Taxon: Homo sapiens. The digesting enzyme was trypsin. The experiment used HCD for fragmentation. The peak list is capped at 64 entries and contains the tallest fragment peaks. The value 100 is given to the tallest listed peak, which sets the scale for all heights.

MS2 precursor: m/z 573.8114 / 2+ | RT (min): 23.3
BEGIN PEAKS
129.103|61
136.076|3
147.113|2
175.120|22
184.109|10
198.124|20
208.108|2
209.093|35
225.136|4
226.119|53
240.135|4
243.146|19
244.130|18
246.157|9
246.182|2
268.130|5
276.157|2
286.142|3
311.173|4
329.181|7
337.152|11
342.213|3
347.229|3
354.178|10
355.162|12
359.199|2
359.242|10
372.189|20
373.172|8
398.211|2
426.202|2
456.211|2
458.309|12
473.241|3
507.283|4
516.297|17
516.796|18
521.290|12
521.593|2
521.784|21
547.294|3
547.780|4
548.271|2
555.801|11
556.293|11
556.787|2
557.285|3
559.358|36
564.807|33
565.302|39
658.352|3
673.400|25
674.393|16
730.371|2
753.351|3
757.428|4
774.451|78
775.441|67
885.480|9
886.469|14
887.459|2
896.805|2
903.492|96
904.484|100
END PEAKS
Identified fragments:
904.484 y8+
775.441 y7+
226.119 b2-NH3+
565.302 precursor-NH3++
559.358 y5+
564.807 precursor-H2O++
175.120 y1+
372.189 b3+
243.146 b2+
516.796 y9++
674.393 y6+
886.469 y8-H2O+
355.162 b3-NH3+
458.309 y4+
359.242 y3+
354.178 b3-H2O+
246.157 y2+
329.181 y6-NH3++
225.136 b2-H2O+
757.428 y7-H2O+
342.213 y3-NH3+
473.241 b4+
887.459 y8-NH3+
456.211 b4-NH3+
Possible peptides:
  NKETN[+0.9840]TVLAR (0.55)
  N[+0.9840]KETNTVLAR (0.35)
  NKETNTVLAR with an M+1 precursor (0.10)
Organism: Homo sapiens
Observed mass: 1145.608 Da